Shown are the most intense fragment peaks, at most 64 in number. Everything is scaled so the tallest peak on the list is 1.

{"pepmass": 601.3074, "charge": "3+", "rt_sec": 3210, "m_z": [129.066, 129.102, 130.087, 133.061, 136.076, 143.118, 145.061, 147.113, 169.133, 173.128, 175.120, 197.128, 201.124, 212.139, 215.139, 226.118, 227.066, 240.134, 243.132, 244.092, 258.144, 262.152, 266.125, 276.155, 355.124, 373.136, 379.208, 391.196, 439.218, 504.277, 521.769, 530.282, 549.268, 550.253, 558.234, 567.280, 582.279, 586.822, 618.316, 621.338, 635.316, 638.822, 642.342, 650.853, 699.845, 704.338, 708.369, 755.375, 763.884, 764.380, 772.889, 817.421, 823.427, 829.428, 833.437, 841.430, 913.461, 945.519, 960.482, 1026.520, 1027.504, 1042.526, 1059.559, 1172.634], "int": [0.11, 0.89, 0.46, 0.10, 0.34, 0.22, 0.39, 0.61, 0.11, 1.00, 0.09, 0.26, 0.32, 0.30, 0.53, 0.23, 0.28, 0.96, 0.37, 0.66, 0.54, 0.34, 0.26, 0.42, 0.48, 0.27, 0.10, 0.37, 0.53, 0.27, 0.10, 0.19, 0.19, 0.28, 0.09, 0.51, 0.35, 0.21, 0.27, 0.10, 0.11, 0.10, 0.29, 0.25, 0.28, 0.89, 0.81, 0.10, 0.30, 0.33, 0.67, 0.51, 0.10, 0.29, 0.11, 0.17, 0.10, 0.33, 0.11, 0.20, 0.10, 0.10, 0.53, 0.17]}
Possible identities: {"GSLEDQLNKLHQYEK": "high, 99%"}
Modifications: none
Elemental formula: C78H124N22O27
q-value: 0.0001
Organism: Dreissena polymorpha
Fragment matches: 147.11 is y1, 276.16 is y2, 439.22 is y3, 567.28 is y4, 704.34 is y5, 817.42 is y6, 945.52 is y7, 1059.56 is y8, 530.28 is y8++, 1172.63 is y9, 586.82 is y9++, 650.85 is y10++, 708.37 is y11++, 772.89 is y12++, 829.43 is y13++, 145.06 is b2, 258.14 is b3, 618.32 is b11++, 763.88 is b13++, 129.10 is y1-H2O, 130.09 is y1-NH3, 549.27 is y4-H2O, 550.25 is y4-NH3, 1042.53 is y8-NH3, 521.77 is y8-NH3++, 642.34 is y10-NH3++, 699.85 is y11-NH3++, 764.38 is y12-NH3++, 240.13 is b3-H2O, 755.38 is b13-NH3++, 173.13 is internal SL-CO, 201.12 is internal SL, 215.14 is internal LE-CO, 243.13 is internal LE, 244.09 is internal DQ, 266.13 is internal HQ, 355.12 is internal EDQ-H2O, 373.14 is internal EDQ, 379.21 is internal LHQ, 558.23 is internal HQYE, 136.08 is Y immonium

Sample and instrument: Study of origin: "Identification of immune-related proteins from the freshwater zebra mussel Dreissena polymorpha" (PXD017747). Taxon: Dreissena polymorpha. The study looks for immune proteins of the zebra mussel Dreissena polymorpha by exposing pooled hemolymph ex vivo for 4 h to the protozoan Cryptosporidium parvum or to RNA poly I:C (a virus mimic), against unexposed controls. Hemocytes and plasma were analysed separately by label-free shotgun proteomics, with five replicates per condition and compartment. Digestion was done with trypsin. These spectra were measured on Q Exactive HF.